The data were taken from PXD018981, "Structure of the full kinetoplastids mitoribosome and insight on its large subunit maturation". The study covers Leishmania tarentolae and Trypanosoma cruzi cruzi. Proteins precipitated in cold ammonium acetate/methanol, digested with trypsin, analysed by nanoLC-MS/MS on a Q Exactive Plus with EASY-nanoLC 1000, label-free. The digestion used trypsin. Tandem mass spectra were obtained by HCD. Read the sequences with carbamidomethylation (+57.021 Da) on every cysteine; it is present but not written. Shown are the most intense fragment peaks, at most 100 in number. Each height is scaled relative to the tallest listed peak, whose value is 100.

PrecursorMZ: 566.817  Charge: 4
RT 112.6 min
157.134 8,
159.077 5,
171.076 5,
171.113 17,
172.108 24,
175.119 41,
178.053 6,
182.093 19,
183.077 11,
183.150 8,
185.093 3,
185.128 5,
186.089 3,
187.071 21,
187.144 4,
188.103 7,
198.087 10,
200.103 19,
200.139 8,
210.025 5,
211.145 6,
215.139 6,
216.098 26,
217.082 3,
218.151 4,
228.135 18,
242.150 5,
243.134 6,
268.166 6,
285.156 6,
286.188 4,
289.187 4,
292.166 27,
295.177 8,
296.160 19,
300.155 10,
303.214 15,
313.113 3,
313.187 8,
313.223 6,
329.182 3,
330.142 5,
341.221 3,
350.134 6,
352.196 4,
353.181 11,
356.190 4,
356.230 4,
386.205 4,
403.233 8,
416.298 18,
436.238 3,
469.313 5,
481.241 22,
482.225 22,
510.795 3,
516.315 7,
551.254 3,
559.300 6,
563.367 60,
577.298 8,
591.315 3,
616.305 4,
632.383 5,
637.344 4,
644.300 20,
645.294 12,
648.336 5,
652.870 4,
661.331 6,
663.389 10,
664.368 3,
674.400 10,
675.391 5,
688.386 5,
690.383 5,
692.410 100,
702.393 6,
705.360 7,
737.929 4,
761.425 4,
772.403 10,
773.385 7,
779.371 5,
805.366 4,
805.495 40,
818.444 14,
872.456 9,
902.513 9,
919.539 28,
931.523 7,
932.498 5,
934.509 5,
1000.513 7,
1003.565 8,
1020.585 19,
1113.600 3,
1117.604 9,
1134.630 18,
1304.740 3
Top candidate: QALGEYKVAGINTNIEFLKR
Confidence: near certain, 99%
Runners-up: nothing close
PTMs: none; Calculated monoisotopic mass: 2263.2325 Da; Explained intensity: 80%; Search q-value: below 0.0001; Species: Leishmania tarentolae; Stretches of unproven order: Q1-A2, G4-K7, G10-I11
Matched peaks:
157.134 int. AL-CO
159.077 int. GE-CO
171.113 int. LG
172.108 a2
175.119 y1
182.093 b2-H2O
183.077 b2-NH3
185.128 int. AL
187.071 int. GE
188.103 int. NT-CO
198.087 int. NT-H2O
200.103 b2
200.139 y3-NH3++
215.139 int. IE-CO
216.098 int. NT
228.135 int. IN
242.150 int. ALG
243.134 int. IE
285.156 int. GIN
286.188 y2-NH3
292.166 int. YK
295.177 b3-H2O
296.160 b3-NH3
300.155 int. LGE
303.214 y2
313.187 b3
329.182 int. INT
330.142 int. NTN
341.221 int. VAGI
350.134 int. GEY
352.196 b4-H2O
353.181 b4-NH3
356.230 int. KVAG
386.205 int. GINT
416.298 y3
436.238 b8-H2O++
481.241 b5-H2O
482.225 b5-NH3
510.795 y8++
559.300 y9-NH3++
563.367 y4
644.300 b6-H2O
645.294 b6-NH3
652.870 y11++
674.400 y5-H2O
688.386 y12++
692.410 y5
737.929 y13++
772.403 b7-H2O
773.385 b7-NH3
805.495 y6
872.456 b8-NH3
902.513 y7-NH3
919.539 y7
1000.513 b10-NH3
1003.565 y8-NH3
1020.585 y8
1113.600 b11-NH3
1117.604 y9-NH3
1134.630 y9
1304.740 y11